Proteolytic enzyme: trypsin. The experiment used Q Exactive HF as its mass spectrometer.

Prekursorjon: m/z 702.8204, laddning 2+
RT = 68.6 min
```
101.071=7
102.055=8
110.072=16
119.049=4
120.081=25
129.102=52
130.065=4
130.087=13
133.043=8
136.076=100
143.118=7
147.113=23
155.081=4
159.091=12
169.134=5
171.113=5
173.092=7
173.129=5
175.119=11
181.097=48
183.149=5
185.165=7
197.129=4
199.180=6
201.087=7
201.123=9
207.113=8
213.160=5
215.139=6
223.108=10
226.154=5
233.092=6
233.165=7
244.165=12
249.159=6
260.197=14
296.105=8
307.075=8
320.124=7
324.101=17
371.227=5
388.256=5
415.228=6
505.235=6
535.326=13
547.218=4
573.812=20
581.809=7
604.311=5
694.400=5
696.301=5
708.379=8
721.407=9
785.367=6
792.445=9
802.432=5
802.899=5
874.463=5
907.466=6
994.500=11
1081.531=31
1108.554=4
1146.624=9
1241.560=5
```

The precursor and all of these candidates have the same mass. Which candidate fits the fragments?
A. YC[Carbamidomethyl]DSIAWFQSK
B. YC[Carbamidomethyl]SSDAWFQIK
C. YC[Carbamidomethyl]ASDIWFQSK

YC[Carbamidomethyl]SSDAWFQIK, option B. Count of matched b and y ions: 4 for A, 11 for B and 4 for C.

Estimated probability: 90%
Matched peaks: 101.071 immonium Q; 120.081 immonium F; 129.102 y(1)-H2O; 130.087 y(1)-NH3; 133.043 immonium C(cam); 136.076 immonium Y; 147.113 y(1); 159.091 immonium W; 260.197 y(2); 296.105 a(2); 324.101 b(2); 371.227 y(3)-NH3; 388.256 y(3); 535.326 y(4); 721.407 y(5); 792.445 y(6); 907.466 y(7); 994.500 y(8); 1081.531 y(9); 1241.560 y(10)